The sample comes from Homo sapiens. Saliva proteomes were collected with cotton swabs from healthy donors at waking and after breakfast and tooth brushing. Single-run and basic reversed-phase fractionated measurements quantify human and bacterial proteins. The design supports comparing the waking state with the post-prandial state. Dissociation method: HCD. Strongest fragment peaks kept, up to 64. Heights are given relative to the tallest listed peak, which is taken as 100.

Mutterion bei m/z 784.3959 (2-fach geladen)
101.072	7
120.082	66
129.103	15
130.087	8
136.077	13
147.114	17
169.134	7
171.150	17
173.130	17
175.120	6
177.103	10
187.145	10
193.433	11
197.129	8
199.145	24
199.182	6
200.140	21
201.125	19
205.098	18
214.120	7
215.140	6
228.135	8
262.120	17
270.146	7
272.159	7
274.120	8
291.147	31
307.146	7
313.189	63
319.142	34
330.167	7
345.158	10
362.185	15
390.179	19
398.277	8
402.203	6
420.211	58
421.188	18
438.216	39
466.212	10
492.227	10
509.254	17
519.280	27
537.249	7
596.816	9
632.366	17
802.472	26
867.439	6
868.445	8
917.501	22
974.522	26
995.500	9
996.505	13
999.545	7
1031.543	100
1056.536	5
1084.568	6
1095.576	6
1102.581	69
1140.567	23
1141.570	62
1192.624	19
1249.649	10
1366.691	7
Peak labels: 147.114 (y1+ +K) | 420.211 (y4+ +GSE) | 519.280 (y5+ +V) | 632.366 (y6+ +L) | 802.472 (y8+ +GL) | 917.501 (y9+ +D) | 974.522 (y10+ +G) | 1031.543 (y11+ +G) | 1102.581 (y12+ +A) | 1249.649 (y13+ +F) | 205.098 (b2+ +FG) | 262.120 (b3+ +G) | 319.142 (b4+ +G) | 466.212 (b5+ +F) | 537.249 (b6+ +A) | 129.103 (y1-H2O+) | 130.087 (y1-NH3+) | 402.203 (y4-H2O+) | 1084.568 (y12-H2O+) | 177.103 (a2+) | 291.147 (a4+) | 438.216 (a5+) | 509.254 (a6+) | 120.082 (imm. F)
Best hit: FGGGFAGGDGLLVGSEK (99%)
PTMs: none
Calculated mass: 1566.7678 Da
Precursor mass error: +6.0 ppm
Measured neutral mass: 1566.777 Da